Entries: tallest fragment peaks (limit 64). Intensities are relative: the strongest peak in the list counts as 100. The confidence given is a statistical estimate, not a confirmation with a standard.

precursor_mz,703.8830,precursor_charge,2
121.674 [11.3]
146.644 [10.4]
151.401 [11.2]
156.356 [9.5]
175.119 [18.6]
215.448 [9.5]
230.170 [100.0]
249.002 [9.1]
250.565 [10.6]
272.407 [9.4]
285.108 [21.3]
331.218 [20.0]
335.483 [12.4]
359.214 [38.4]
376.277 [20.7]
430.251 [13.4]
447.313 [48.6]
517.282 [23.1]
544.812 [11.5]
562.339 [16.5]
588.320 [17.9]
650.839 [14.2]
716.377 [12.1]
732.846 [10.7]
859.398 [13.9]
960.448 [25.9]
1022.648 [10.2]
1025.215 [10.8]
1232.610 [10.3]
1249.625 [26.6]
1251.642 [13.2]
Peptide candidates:
  (tmt)-EASAQEDAK(tmt), 99%
Modifications: a TMT 6/10/11-plex tag on the N-terminus and a TMT 6/10/11-plex tag on K9
Formula: C53[13C]8H101N13[15N]2O22
Precursor mass error: +4.2 ppm
Matched intensity: 57%
Backbone bonds with an ion: 8 of 8
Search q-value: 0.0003
Species: Mus musculus
Measured neutral mass: 1405.751 Da
Residues whose order the peaks leave open: none
Peak labels:
376.277	y1
447.313	y2
562.339	y3
359.214	b1
430.251	b2
517.282	b3
588.320	b4
716.377	b5
960.448	b7
331.218	a1
230.170	intact tag

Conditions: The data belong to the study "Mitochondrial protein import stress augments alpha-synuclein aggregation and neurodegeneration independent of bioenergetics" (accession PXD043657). Species sampled: Mus musculus. Conditions of this sample: material: spinal cord, Triton X-100 insoluble fraction; extract: 0.5% Triton X-100 insoluble fraction. Enzyme used for proteolysis: trypsin. The experiment used Orbitrap Fusion Lumos as its mass spectrometer.